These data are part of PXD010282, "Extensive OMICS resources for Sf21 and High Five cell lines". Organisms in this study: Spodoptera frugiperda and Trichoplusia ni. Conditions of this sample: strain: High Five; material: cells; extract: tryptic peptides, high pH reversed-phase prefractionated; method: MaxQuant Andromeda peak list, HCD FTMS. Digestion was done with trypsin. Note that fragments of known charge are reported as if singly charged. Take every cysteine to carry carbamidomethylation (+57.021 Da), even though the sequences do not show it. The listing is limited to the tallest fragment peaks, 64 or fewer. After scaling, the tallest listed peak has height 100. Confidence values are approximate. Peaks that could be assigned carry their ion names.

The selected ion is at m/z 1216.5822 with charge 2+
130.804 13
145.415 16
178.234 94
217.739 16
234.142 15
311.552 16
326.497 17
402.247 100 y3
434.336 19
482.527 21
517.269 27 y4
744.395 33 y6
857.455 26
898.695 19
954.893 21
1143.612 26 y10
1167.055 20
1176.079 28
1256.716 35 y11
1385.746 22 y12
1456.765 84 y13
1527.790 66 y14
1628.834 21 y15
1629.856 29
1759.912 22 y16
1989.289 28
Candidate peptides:
1. QDM(ox)PNAMTAAELTNALNLN(deam)NLR | more likely than not, 75%
2. QDMPNAM(ox)TAAELTNALNLN(deam)NLR | less likely, 10%
Species: Spodoptera frugiperda
Observed mass: 2431.150 Da